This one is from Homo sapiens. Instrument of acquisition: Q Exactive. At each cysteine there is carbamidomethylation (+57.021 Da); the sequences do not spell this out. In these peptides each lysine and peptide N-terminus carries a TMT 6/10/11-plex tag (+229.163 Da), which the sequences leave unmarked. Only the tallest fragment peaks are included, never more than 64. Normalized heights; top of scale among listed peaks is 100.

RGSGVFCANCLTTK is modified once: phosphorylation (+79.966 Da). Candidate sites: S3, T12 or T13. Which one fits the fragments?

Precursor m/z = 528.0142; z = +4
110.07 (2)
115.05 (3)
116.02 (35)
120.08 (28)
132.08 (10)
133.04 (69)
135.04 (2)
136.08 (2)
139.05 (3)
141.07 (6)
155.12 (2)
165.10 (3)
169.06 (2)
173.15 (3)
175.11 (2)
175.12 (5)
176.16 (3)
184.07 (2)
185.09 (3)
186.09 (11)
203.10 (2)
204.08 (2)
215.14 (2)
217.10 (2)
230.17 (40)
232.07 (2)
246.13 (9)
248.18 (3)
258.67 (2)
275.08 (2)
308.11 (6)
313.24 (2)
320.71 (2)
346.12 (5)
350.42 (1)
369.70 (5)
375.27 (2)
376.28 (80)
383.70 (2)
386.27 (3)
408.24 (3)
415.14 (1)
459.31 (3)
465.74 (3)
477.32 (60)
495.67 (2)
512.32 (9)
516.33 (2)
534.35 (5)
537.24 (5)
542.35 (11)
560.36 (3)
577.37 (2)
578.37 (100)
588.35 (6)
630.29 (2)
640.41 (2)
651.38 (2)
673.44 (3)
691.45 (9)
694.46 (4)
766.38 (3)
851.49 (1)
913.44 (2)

Placement on S3 fits b7^2 at 537.24, y3 at 578.37 and y4 at 691.45; placement on T12 does not. With the modification on S3 there is a fit to y2 at 477.32, y3 at 578.37 and y4 at 691.45; with it on T13 there is not. S3 is the site: RGS[+79.9663]GVFCANCLTTK.

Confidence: very high, 99%
Marked peaks:
ion	m/z
y3	578.37
y1	376.28
imm C(cam)	133.04
y2	477.32
whole tag	230.17
imm F	120.08
AN internal	186.09
b3-98	512.32
y4	691.45
FC internal	308.11
CAN internal	346.12
b7^2	537.24
y4-18	673.44
y2-18	459.31
b5	766.38
TT-18 internal	185.09
b1	386.27
b6-98^2	408.24
y3-18	560.36
NC internal	275.08
CA internal	232.07
TT-28 internal	175.11
LT internal	215.14
b6	913.44
b5^2	383.70
CA-28 internal	204.08
TT internal	203.10
y5	851.49